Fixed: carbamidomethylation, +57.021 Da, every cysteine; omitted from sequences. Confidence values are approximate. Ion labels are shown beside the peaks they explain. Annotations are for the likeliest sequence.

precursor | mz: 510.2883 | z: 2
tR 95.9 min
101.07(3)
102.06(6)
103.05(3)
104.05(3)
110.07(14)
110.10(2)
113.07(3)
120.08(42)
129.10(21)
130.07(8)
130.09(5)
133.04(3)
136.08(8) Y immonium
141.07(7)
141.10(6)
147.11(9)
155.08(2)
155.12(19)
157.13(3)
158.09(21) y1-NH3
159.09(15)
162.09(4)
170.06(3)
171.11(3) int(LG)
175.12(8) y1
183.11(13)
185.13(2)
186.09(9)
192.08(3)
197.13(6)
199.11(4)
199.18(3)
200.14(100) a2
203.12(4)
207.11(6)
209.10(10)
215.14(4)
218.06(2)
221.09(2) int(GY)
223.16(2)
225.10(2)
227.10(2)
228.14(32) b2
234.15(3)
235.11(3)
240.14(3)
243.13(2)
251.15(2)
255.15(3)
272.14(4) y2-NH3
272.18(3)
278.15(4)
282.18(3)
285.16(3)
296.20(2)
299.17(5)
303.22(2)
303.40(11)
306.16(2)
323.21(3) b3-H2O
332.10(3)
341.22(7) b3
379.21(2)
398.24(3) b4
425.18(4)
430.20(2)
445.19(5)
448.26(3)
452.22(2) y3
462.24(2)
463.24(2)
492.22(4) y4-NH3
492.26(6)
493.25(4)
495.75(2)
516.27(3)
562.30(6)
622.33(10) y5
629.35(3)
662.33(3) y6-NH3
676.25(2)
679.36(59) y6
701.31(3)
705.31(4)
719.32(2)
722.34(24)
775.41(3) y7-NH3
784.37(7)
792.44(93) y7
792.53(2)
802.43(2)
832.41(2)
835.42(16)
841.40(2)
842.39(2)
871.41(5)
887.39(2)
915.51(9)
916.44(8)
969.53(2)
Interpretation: NILGLGYNR (99%)
Modifications: none | Explained intensity: 45% | Bonds covered: 5 of 8 | Species: Drosophila melanogaster | Precursor neutral mass: 1018.562 Da | Residues whose order the peaks leave open: N1-I2, L5-G6, Y7-N8

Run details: Organism: Drosophila melanogaster. The protein sample was treated with trypsin for digestion. These are HCD spectra.